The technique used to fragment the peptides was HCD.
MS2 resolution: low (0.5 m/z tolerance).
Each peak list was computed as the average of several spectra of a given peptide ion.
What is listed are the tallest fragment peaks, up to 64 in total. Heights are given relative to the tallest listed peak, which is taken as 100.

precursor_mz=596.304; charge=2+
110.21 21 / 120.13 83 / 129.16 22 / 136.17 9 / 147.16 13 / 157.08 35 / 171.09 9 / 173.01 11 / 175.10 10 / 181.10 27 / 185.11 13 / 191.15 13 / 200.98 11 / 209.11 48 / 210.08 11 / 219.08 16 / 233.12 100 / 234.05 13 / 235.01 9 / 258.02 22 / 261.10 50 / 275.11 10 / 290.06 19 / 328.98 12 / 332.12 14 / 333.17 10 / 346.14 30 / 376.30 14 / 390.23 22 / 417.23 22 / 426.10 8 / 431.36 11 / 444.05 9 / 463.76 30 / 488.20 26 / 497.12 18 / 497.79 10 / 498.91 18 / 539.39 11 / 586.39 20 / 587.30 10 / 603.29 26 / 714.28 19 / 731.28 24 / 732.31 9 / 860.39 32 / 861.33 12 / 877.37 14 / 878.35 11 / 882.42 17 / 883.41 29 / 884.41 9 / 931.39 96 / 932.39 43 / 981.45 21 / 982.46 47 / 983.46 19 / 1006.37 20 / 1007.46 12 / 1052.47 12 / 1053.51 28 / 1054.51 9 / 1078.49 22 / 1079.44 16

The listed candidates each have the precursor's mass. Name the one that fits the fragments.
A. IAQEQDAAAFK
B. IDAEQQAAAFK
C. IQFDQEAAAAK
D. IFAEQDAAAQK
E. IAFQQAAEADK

Option: D; peptide: IFAEQDAAAQK. Match counts for b and y ions: 5 for A, 3 for B, 4 for C, 13 for D and 9 for E.

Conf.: confident
Fragment ions: y1 (147.16), y2 (275.11), y3 (346.14), y4 (417.23), y5 (488.20), y6 (603.29), y7 (731.28), y8 (860.39), y9 (931.39), y10 (1078.49), b2 (261.10), b3 (332.12), y7-NH3 (714.28), a2 (233.12), imm. F (120.13), y7+i (732.31), y8+i (861.33), y9+i (932.39), y10+i (1079.44)